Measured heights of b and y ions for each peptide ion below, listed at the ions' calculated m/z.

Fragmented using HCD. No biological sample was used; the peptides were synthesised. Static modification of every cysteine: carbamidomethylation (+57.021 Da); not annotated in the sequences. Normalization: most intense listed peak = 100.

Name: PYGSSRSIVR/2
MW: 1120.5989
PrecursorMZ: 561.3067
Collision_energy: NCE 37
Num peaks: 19
175.119 100 y1+
261.123 20 b2+
274.187 6 y2+
318.145 10 b3+
359.222 4 y6++
368.175 3 b7++
387.271 4 y3+
402.738 3 y7++
405.177 2 b4+
424.717 5 b8++
431.249 11 y8++
474.303 14 y4+
512.780 23 y9++
648.310 6 b6+
735.342 6 b7+
848.426 16 b8+
861.490 10 y8+
947.495 27 b9+
1024.553 6 y9+

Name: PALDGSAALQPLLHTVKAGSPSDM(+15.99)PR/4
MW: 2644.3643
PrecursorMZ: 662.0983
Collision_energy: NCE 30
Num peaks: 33
169.097 46 b2+
175.119 11 y1+
272.172 2 y2+
282.181 18 b3+
359.663 19 y6++
397.208 19 b4+
419.207 11 y3+
454.230 3 b5+
466.898 3 y13+++
531.256 8 y10++
541.262 5 b6+
574.638 23 y16+++
580.790 3 y11++
612.299 24 b7+
621.266 5 y5+
631.314 10 y12++
683.336 52 b8+
699.843 23 y13++
702.377 3 y20+++
718.319 21 y6+
750.395 4 y22+++
756.385 24 y14++
788.737 10 y23+++
796.420 20 b9+
812.927 9 y15++
826.432 4 y24+++
861.454 100 y16++
924.479 16 b10+
925.483 17 y17++
933.409 16 y9+
982.025 10 y18++
1017.544 9 y19++
1061.504 14 y10+

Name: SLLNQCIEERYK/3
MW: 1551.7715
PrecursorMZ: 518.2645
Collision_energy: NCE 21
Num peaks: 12
147.113 1 y1+
201.123 19 b2+
314.207 3 b3+
428.250 1 b4+
499.242 1 y7++
563.271 5 y8++
620.293 29 y9++
676.835 100 y10++
724.362 1 y5+
733.377 2 y11++
837.446 1 y6+
997.477 1 y7+

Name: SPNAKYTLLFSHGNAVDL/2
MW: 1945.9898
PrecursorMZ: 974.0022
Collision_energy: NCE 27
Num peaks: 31
185.092 13 b2+
299.135 16 b3+
346.197 4 y3+
370.172 48 b4+
498.267 27 b5+
588.299 7 y6+
661.330 27 b6+
680.356 6 b12++
708.867 7 b13++
725.358 27 y7+
762.378 13 b7+
765.889 42 b14++
789.420 5 y14++
801.407 100 b15++
812.390 30 y8+
824.938 7 y15++
850.941 81 b16++
875.462 23 b8+
881.960 15 y16++
908.455 83 b17++
930.486 16 y17++
959.458 32 y9+
988.546 29 b9+
1072.542 26 y10+
1135.615 24 b10+
1185.626 17 y11+
1222.647 10 b11+
1286.674 28 y12+
1359.706 9 b12+
1449.737 42 y13+
1577.832 16 y14+

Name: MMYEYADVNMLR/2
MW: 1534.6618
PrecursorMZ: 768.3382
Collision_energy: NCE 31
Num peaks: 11
175.119 38 y1+
263.088 54 b2+
419.243 5 y3+
426.152 21 b3+
533.286 21 y4+
632.355 47 y5+
747.382 49 y6+
818.419 78 y7+
981.482 100 y8+
1110.525 62 y9+
1273.588 77 y10+

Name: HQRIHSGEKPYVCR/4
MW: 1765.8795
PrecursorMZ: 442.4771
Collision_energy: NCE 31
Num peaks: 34
175.119 14 y1+
211.617 5 b3++
253.805 2 b6+++
266.125 7 b2+
268.159 2 b4++
299.144 2 y4++
335.150 27 y2+
336.688 18 b5++
347.671 82 y5++
358.525 3 b9+++
380.204 10 b6++
390.876 23 b10+++
408.715 17 b7++
411.533 2 y10+++
411.718 3 y6++
422.226 9 b3+
434.218 100 y3+
445.230 7 b11+++
473.236 54 b8++
478.253 3 b12+++
501.261 7 y12+++
504.750 3 y8++
535.310 10 b4+
537.284 56 b9++
543.947 40 y13+++
548.266 11 y9++
597.281 94 y4+
616.796 3 y10++
672.369 10 b5+
694.334 85 y5+
759.401 2 b6+
816.422 3 b7+
822.429 3 y6+
945.465 8 b8+

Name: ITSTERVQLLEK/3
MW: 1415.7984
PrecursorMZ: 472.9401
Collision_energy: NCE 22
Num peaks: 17
147.113 1 y1+
215.139 14 b2+
276.155 1 y2+
389.239 1 y3+
443.279 1 y7++
458.248 1 b8++
502.324 1 y4+
507.801 1 y8++
514.790 1 b9++
558.325 5 y9++
571.332 1 b10++
601.841 100 y10++
635.854 1 b11++
652.364 78 y11++
729.451 1 y6+
915.489 1 b8+
1028.573 1 b9+

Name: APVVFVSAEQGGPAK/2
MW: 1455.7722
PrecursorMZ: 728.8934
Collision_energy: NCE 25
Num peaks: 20
147.113 27 y1+
169.097 44 b2+
218.150 6 y2+
268.166 65 b3+
315.203 8 y3+
367.234 54 b4+
429.246 8 y5+
514.302 38 b5+
557.304 15 y6+
613.371 35 b6+
686.347 30 y7+
693.375 27 y14++
757.384 39 y8+
844.416 100 y9+
900.483 14 b9+
943.484 65 y10+
1028.541 10 b10+
1090.553 86 y11+
1189.621 40 y12+
1288.690 11 y13+

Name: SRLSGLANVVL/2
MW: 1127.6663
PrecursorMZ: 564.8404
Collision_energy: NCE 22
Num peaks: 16
132.102 5 y1+
231.170 31 y2+
244.140 1 b2+
330.239 1 y3+
343.203 1 b7++
400.225 16 b8++
444.282 1 y4+
449.759 100 b9++
499.293 49 b10++
515.319 1 y5+
614.362 4 b6+
685.399 5 b7+
799.442 32 b8+
885.540 1 y9+
898.510 81 b9+
997.579 10 b10+

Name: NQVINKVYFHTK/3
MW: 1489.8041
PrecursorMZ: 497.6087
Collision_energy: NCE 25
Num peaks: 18
147.113 17 y1+
243.109 40 b2+
248.160 6 y2+
342.177 12 b3+
348.179 5 y5++
349.203 3 b6++
385.219 4 y3+
397.713 4 y6++
455.261 4 b4+
461.761 4 y7++
518.782 20 y8++
532.288 14 y4+
575.324 55 y9++
624.859 100 y10++
688.888 13 y11++
695.351 34 y5+
794.420 9 y6+
1036.557 3 y8+

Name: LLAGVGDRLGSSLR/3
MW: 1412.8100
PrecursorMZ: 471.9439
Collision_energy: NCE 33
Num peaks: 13
175.119 10 y1+
227.175 13 b2+
288.203 4 y2+
298.213 1 b3+
375.235 1 y3+
394.741 4 y7++
452.254 2 y8++
480.765 8 y9++
519.289 2 y5+
530.299 4 y10++
558.810 24 y11++
594.328 100 y12++
650.870 25 y13++

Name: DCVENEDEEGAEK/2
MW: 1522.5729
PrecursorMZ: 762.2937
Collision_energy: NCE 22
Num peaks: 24
147.113 8 y1+
276.065 83 b2+
276.155 13 y2+
347.193 5 y3+
375.133 47 b3+
404.214 21 y4+
504.176 35 b4+
510.709 1 y9++
533.257 13 y5+
618.219 9 b5+
624.765 13 y11++
662.299 11 y6+
704.780 9 y12++
747.261 16 b6+
777.326 43 y7+
862.288 4 b7+
906.369 24 y8+
991.331 4 b8+
1020.412 64 y9+
1120.374 5 b9+
1149.454 100 y10+
1177.395 2 b10+
1248.523 56 y11+
1377.475 5 b12+

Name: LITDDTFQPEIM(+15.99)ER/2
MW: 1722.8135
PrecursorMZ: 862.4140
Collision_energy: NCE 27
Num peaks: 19
175.119 5 y1+
227.175 19 b2+
304.162 2 y2+
328.223 5 b3+
443.250 2 b4+
451.197 8 y3+
558.277 5 b5+
564.281 5 y4+
659.325 7 b6+
693.324 7 y5+
790.376 100 y6+
806.393 5 b7+
918.435 28 y7+
934.452 6 b8+
1065.503 20 y8+
1166.551 11 y9+
1281.578 9 y10+
1396.605 8 y11+
1497.653 18 y12+